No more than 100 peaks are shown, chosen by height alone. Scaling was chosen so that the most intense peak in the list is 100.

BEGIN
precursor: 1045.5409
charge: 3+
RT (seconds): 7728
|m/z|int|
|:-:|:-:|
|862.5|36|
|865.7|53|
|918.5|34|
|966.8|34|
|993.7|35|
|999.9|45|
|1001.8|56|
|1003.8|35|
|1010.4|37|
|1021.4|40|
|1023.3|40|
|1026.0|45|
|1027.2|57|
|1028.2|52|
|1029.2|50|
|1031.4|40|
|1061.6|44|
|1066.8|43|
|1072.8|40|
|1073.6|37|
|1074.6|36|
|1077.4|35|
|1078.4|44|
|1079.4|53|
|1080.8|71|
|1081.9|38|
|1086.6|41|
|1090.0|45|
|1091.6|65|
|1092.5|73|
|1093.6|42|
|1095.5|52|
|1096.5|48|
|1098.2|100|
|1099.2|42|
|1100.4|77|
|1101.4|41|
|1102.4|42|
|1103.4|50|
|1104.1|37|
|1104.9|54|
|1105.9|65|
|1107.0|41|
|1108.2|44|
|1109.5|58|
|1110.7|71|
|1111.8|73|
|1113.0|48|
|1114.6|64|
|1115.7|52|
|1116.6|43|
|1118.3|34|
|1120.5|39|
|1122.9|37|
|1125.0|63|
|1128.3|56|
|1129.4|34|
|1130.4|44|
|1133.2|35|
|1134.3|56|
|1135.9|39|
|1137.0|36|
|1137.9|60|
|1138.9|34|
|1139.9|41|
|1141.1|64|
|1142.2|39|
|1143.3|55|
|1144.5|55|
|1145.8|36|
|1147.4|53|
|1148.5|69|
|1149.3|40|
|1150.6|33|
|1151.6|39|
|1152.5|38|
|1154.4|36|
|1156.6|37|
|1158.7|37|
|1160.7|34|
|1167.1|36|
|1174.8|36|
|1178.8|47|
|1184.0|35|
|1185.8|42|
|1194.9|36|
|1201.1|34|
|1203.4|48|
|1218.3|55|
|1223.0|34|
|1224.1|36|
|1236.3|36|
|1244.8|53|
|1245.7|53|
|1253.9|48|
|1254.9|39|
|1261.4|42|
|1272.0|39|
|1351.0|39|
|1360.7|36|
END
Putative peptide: MVLDAVTLNNLEIFLNGTNGSTEGTLLER, probability 60%
Neutral mass: 3133.601 Da
Marked peaks:
- y8, 918.5

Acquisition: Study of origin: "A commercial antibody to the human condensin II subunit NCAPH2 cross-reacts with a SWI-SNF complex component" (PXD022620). Sample origin: Homo sapiens. Sample conditions: extract: on-bead tryptic digest of immunoprecipitate; method: Orbitrap Fusion Lumos, 50 cm C18 column. Proteins were proteolysed with trypsin. Frag. method: CID. Fragment masses are of low resolution, good to about 0.5 m/z.